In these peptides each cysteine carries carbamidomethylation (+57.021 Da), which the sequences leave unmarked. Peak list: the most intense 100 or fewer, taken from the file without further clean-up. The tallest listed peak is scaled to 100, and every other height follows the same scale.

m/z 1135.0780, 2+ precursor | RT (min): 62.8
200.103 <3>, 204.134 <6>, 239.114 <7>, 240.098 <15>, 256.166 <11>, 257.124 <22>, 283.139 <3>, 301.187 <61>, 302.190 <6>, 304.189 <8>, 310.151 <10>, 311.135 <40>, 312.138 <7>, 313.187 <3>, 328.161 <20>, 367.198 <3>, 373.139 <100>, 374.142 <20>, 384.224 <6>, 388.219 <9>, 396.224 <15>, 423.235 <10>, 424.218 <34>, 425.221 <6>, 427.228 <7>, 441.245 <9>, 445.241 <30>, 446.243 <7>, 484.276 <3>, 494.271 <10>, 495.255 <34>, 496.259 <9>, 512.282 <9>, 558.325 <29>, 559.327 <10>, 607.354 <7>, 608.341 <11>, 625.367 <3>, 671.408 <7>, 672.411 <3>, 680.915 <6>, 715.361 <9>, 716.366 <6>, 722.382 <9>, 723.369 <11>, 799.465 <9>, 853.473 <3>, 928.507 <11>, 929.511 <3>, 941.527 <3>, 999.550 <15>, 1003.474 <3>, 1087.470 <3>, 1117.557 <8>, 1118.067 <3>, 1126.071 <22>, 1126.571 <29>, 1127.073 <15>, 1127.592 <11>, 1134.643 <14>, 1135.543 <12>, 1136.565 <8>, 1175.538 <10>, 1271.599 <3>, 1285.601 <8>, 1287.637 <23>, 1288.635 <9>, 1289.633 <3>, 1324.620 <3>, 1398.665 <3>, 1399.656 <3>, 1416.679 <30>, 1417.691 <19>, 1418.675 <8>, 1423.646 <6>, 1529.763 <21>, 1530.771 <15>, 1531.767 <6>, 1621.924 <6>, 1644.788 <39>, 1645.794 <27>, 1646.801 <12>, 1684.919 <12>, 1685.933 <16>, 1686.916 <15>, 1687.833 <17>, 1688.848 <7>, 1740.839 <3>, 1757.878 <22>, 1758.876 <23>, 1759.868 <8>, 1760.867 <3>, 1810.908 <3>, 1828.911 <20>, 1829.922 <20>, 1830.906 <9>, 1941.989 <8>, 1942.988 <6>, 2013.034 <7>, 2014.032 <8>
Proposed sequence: QQALALDIECQAEQILGSPGK
ID confidence: firm
Monoisotopic mass: 2268.1420 Da
Intensity explained: 72%
Bonds covered: 17 of 20
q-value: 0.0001
Measured neutral mass: 2268.141 Da
Marked peaks: 204.134 is y2+, 301.187 is y3+, 388.219 is y4+, 445.241 is y5+, 558.325 is y6+, 671.408 is y7+, 799.465 is y8+, 928.507 is y9+, 999.550 is y10+, 1287.637 is y12+, 1416.679 is y13+, 1529.763 is y14+, 1644.788 is y15+, 1757.878 is y16+, 1828.911 is y17+, 1941.989 is y18+, 2013.034 is y19+, 257.124 is b2+, 328.161 is b3+, 441.245 is b4+, 512.282 is b5+, 625.367 is b6+, 853.473 is b8+, 427.228 is y5-H2O+, 1398.665 is y13-H2O+, 1740.839 is y16-NH3+, 1810.908 is y17-H2O+, 239.114 is b2-H2O+, 240.098 is b2-NH3+, 310.151 is b3-H2O+, 311.135 is b3-NH3+, 423.235 is b4-H2O+, 424.218 is b4-NH3+, 494.271 is b5-H2O+, 495.255 is b5-NH3+, 607.354 is b6-H2O+, 608.341 is b6-NH3+, 722.382 is b7-H2O+, 723.369 is b7-NH3+, 1324.620 is b12-NH3+, 1126.071 is precursor-H2O++, 200.103 is QA internal, 256.166 is ALA internal, 313.187 is QAL internal, 384.224 is QALA internal, 484.276 is EQIL internal, 302.190 is y3+ M+1, 312.138 is b3-NH3+ M+1, 425.221 is b4-NH3+ M+1, 446.243 is y5+ M+1, 496.259 is b5-NH3+ M+1, 559.327 is y6+ M+1, 672.411 is y7+ M+1, 929.511 is y9+ M+1, 1126.571 is precursor-H2O++ M+1, 1127.073 is precursor-H2O++ M+2, 1288.635 is y12+ M+1, 1289.633 is y12+ M+2, 1399.656 is y13-H2O+ M+1, 1417.691 is y13+ M+1, 1530.771 is y14+ M+1, 1531.767 is y14+ M+2, 1645.794 is y15+ M+1, 1646.801 is y15+ M+2, 1758.876 is y16+ M+1, 1759.868 is y16+ M+2, 1760.867 is y16+ M+3, 1829.922 is y17+ M+1, 1942.988 is y18+ M+1, 2014.032 is y19+ M+1

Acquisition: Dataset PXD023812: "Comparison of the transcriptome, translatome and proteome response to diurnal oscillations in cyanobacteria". Sample from Synechocystis sp. PCC 6803 substr. GT-I. Conditions of this sample: strain: PCC 6803 substrain GT-I; material: cells; medium: BG-11; setting: turbidostat photobioreactor, artificial day-night light regime, 7% CO2. Proteins were proteolysed with trypsin. MS2 spectra: HCD, acquired on Q Exactive HF.